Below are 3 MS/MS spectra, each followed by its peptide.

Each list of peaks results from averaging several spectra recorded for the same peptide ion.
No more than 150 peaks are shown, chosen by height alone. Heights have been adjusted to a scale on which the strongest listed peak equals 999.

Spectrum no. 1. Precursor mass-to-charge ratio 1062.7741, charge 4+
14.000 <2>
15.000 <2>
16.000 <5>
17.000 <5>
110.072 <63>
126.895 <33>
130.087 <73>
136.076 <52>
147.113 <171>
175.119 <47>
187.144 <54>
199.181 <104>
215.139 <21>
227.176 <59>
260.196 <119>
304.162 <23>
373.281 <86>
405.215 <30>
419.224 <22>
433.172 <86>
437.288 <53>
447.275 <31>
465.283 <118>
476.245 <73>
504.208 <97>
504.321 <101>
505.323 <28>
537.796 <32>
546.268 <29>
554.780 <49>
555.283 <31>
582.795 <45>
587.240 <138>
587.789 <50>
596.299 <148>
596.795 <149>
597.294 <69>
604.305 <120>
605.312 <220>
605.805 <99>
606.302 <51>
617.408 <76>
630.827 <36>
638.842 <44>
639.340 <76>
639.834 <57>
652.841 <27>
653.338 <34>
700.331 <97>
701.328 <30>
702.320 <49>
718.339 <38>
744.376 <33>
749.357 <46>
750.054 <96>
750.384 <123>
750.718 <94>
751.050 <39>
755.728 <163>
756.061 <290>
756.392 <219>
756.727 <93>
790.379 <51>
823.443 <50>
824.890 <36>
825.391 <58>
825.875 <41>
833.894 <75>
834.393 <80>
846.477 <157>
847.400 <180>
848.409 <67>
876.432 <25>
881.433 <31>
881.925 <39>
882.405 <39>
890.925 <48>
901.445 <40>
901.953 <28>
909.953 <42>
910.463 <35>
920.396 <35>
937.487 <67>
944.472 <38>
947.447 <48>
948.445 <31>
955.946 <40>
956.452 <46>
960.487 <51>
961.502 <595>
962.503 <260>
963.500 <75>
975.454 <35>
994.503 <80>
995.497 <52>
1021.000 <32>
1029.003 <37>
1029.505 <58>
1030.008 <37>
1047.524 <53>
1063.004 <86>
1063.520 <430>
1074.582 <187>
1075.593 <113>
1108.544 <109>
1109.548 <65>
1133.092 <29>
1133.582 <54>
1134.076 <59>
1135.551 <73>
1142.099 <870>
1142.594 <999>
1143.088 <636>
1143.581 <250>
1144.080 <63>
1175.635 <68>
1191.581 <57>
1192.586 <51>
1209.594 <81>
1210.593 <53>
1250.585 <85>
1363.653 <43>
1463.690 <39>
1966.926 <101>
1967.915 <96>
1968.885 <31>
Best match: PRLAVN[+0.9840]LVGPHYFDGDN[+0.9840]QLRQGTYATLDSSLGWQATER (prob. 90%)
Mods: deamidation on N6 and deamidation on N17
Identified fragments: 756.061 b20(3+) isotope, 756.392 b20(3+) 2nd isotope, 847.400 y7, 755.728 b20(3+), 604.305 y5, 1966.926 y18-NH3, 1967.915 y18-NH3 isotope, 756.727 b20(3+) 3rd isotope, 476.245 y4, 848.409 y7 isotope, 110.072 imm. H, 1134.076 b20(2+) 2nd isotope, 1029.505 y9-H2O, 1133.582 b20(2+) isotope, 1047.524 y9, 136.076 imm. Y, 960.487 y8, 790.379 y6, 890.925 y16-H2O(2+), 175.119 y1, 1463.690 y13, 405.215 y3, 1133.092 b20(2+), 304.162 y2

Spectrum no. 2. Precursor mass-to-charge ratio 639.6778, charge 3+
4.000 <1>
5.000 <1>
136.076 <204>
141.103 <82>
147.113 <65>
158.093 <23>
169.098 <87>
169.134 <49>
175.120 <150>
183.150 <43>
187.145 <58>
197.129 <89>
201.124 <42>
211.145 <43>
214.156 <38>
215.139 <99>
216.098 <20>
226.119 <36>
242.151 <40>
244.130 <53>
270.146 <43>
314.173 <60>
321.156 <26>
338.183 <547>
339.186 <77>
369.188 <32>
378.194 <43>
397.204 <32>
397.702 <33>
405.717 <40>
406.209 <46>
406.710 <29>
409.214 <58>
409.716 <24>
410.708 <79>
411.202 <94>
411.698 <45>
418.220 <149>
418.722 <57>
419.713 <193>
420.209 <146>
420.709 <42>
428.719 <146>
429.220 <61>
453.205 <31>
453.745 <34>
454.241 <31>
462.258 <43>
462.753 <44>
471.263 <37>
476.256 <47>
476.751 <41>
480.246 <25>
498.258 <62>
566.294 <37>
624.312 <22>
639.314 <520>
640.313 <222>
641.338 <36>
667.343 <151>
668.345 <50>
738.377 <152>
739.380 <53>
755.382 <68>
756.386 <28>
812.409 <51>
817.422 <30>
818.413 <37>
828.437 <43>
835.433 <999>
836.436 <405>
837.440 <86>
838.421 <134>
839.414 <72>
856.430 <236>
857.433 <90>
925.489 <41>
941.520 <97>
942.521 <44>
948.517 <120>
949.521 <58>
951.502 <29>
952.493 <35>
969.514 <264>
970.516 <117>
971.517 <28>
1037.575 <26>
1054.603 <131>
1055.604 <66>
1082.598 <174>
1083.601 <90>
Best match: QLRNENTLLPATLDYR (prob. 99%)
Mods: none
Identified fragments: 835.433 y7, 338.183 y2, 836.436 y7 isotope, 969.514 b8, 856.430 b7, 136.076 imm. Y, 419.713 b7-H2O(2+), 1082.598 b9, 738.377 y6, 667.343 y5, 175.120 y1, 418.220 y7(2+), 420.209 b7-NH3(2+), 428.719 b7(2+), 1054.603 a9, 948.517 y8, 970.516 b8 isotope, 215.139 TL internal, 941.520 a8, 857.433 b7 isotope, 1083.601 b9 isotope, 197.129 TL-H2O internal, 169.098 PA internal, 837.440 y7 2nd isotope, 141.103 PA-CO internal, 339.186 y2 isotope, 755.382 b6, 1055.604 a9 isotope, 498.258 PATLD internal, 429.220 b7(2+) isotope, 949.521 y8 isotope, 187.145 TL-CO internal, 409.214 y7-H2O(2+), 418.722 y7(2+) isotope, 739.380 y6 isotope, 668.345 y5 isotope, 476.256 b8-H2O(2+), 942.521 a8 isotope, 211.145 LP internal, 270.146 PAT internal, 378.194 b6(2+), 183.150 LP-CO internal, 828.437 a7, 420.709 b7-NH3(2+) isotope, 476.751 b8-NH3(2+), 242.151 b2, 214.156 a2, 818.413 y7-NH3, 566.294 y4, 641.338 b5, 952.493 b8-NH3, 369.188 b6-H2O(2+), 817.422 y7-H2O, 951.502 b8-H2O, 756.386 b6 isotope, 971.517 b8 2nd isotope, 321.156 y2-NH3, 409.716 y7-H2O(2+) isotope, 158.093 y1-NH3, 624.312 b5-NH3, 216.098 NT internal

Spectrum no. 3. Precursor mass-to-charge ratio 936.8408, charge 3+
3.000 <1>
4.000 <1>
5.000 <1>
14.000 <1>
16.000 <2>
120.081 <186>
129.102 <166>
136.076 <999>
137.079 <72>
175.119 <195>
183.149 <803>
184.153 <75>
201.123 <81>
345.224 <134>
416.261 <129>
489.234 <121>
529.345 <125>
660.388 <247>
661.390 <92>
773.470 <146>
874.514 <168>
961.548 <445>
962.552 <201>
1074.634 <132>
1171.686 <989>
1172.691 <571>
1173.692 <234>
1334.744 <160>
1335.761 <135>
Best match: Q[-17.0265]LLPIYDKPM[+15.9949]IYYPLSTLMLAGIR (prob. 90%)
Mods: cyclisation to pyroglutamate on Q1 and oxidation on M10
Identified fragments: 136.076 imm. Y, 1171.686 y11, 1172.691 y11 isotope, 961.548 y9, 660.388 y6, 1173.692 y11 2nd isotope, 962.552 y9 isotope, 175.119 y1, 874.514 y8, 1334.744 y12, 773.470 y7, 1335.761 y12 isotope, 345.224 y3, 1074.634 y10, 416.261 y4, 529.345 y5, 489.234 PIYD internal, 661.390 y6 isotope, 201.123 LS internal, 137.079 imm. Y isotope

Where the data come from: The sample was sourced from Escherichia coli. Fragmentation | HCD.